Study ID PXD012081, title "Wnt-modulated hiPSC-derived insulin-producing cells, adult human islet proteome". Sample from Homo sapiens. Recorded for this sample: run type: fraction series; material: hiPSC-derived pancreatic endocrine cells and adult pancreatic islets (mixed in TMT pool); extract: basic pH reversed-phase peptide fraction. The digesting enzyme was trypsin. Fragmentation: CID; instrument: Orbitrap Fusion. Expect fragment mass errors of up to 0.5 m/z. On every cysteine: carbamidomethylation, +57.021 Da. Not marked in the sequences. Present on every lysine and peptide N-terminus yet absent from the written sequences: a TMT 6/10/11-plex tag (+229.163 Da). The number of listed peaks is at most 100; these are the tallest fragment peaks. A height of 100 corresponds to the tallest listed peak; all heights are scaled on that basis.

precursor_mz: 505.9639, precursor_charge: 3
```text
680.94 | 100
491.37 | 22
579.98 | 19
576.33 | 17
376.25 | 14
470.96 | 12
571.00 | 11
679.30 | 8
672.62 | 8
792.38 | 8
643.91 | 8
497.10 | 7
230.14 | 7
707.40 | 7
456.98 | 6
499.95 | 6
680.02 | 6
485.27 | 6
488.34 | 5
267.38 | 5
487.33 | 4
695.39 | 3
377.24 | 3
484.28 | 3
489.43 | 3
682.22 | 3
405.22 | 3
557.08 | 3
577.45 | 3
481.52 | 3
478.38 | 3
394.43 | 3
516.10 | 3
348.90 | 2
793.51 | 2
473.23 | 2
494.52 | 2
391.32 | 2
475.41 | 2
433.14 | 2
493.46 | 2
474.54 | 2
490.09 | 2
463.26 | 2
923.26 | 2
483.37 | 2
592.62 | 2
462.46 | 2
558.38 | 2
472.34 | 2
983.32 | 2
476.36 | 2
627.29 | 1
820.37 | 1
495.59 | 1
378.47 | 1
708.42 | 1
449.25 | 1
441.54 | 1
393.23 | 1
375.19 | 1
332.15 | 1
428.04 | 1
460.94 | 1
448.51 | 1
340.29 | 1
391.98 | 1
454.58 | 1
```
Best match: FRYLMAEK [0.99]
Chemical formula: C65[13C]8H116N14[15N]2O16S; Share of listed intensity explained: 25%; Cleavages seen: 3 of 7; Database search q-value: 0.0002; Stretches of unproven order: F1-L4, A6-E7
Fragment ions: y1 (376.25), y3 (576.33), y4 (707.40), b4 2+ (405.22), b5 2+ (470.96), b7 2+ (571.00), y2-H2O (487.33), y2-NH3 (488.34), b3-NH3 (679.30), b4-NH3 (792.38), y3 13C (577.45), y4 13C (708.42), b4-NH3 13C (793.51)